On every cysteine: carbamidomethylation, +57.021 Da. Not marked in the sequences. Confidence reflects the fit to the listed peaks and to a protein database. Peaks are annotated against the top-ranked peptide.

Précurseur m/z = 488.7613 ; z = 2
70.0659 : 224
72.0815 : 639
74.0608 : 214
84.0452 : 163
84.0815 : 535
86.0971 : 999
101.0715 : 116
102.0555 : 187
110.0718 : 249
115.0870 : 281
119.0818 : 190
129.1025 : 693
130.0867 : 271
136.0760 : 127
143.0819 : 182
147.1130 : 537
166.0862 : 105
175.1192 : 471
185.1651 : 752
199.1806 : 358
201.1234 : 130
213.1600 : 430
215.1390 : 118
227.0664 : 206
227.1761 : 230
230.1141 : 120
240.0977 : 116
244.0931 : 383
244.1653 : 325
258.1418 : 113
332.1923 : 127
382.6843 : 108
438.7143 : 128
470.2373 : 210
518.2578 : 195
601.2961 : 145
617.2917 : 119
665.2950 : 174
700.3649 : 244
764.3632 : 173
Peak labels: y1 +K (147.1130); y3 +GQ (332.1923); y5 +GE (518.2578); y6 +M(ox) (665.2950); y7 +V (764.3632); y7++ (382.6843); b2 +VL (213.1600); y1-H2O (129.1025); y1-NH3 (130.0867); y2-NH3 (258.1418); y6-CH4SO (601.2961); y7-CH4SO (700.3649); a2 (185.1651); internal-GEG (244.0931); imm. V (72.0815); imm. E-H2O (84.0452); imm. K-NH3 (84.0815); imm. L/I (86.0971); imm. Q (101.0715); imm. E (102.0555)
Proposed sequence: VLVM(ox)GEGQK [0.99]
Formula: C41H73N11O14S
Calculated mass: 975.5059 Da
Explained intensity: 63%
Bond coverage: 5 of 8
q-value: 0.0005
Taxon: Caenorhabditis elegans
Measured neutral mass: 975.508 Da
Order taken from the database: V1-L2, G5-E6, G7-Q8

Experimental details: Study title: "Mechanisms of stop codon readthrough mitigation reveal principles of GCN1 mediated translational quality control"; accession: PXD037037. Species in the dataset: Caenorhabditis elegans and Homo sapiens. Proteins were digested with trypsin. Precursors were fragmented using HCD; instrument: Q Exactive HF.